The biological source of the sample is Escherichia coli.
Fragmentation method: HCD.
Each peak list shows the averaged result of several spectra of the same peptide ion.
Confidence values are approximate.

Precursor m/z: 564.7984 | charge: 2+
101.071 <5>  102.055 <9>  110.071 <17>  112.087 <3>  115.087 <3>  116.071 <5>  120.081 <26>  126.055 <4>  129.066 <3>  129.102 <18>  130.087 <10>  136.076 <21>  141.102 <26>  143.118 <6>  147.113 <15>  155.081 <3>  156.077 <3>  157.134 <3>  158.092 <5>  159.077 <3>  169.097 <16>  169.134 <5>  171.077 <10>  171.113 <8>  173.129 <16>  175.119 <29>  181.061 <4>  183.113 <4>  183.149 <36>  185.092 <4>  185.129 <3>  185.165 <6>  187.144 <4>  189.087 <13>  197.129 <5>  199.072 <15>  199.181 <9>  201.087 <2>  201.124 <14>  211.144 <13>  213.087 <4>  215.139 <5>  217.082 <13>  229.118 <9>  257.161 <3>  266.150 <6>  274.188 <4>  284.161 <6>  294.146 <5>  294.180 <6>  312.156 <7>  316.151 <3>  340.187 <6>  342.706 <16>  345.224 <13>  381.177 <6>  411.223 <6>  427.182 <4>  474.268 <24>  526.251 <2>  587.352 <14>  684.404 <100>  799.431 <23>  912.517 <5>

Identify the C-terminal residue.
It is arginine (R).

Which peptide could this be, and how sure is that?
ESIDPIEAVR [very strong]

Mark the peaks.
a1 102.055; immonium R-NH3 112.087; int AV-CO 143.118; y1-NH3 158.092; int AV 171.113; int SI-CO 173.129; y1 175.119; int SI-H2O 183.113; int PI-CO 183.149; int DP-CO 185.092; a2 189.087; b2-H2O 199.072; int EA 201.087; int SI 201.124; int PI 211.144; int DP 213.087; b2 217.082; int ID 229.118; y2-NH3 257.161; y2 274.188; y5^2+ 294.180; b3-H2O 312.156; int SID 316.151; int PIE 340.187; y6^2+ 342.706; y3 345.224; int PIEA 411.223; b4-H2O 427.182; y4 474.268; y5 587.352; y6 684.404; y7 799.431; y8 912.517

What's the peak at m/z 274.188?
Identity of m/z 274.188: y2 - the last 2 residues (VR), charge 1+.

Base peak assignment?
m/z 684.404 is due to y6, that is, the last 6 residues (PIEAVR), charge 1+.

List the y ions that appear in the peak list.
y1, y2, y3, y4, y5, y6, y7 and y8.